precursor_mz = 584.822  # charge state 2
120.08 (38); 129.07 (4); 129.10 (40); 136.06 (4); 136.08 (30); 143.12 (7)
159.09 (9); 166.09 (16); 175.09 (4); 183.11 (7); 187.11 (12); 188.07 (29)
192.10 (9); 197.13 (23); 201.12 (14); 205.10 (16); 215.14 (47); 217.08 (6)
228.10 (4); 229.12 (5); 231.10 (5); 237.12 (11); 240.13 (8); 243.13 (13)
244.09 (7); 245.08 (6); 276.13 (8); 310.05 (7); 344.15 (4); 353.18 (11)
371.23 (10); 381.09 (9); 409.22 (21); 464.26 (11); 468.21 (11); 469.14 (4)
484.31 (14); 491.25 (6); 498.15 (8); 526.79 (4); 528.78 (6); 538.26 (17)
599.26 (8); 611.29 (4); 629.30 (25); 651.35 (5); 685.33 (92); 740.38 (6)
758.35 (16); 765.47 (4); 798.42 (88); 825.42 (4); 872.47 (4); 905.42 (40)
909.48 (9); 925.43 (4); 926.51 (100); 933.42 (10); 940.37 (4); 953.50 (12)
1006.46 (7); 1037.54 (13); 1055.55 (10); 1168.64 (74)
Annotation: 120.08 F immonium | 166.09 y1 | 215.14 a2 | 217.08 internal ES | 243.13 b2 | 371.23 b3 | 409.22 y3 | 484.31 b4 | 538.26 y4 | 685.33 y5 | 798.42 y6 | 909.48 y7-NH3 | 926.51 y7 | 1037.54 y8-H2O | 1055.55 y8 | 1168.64 parent
Candidates:
* IEKIFESRF	99%
Mods: none | Theoretical neutral mass: 1167.6288 Da | Explained intensity: 53% | From protein: Small subunit processome component 20 homolog (UTP20, O75691) | Organism: Homo sapiens | Neutral mass: 1167.629 Da | Residues whose order the peaks leave open: S7-R8
Likely interfering peptide: YTFEGARYY (2+, m/z 585.27): 629.30 y5 | 758.35 y6 | 905.42 y7 | 1006.46 y8

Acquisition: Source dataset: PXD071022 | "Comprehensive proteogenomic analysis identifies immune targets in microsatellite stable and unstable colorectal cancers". The analysed material came from Homo sapiens. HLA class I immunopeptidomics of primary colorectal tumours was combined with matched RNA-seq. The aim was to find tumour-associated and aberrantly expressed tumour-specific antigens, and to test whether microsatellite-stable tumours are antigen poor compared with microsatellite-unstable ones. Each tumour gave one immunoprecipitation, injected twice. Conditions of this sample: material: primary tumor tissue (large intestine); clinical group: colorectal adenocarcinoma; extract: HLA class I peptides (W6/32 immunoprecipitation). Enzyme field: none; sample not digested. Mass spectrometer used: Orbitrap Ascend.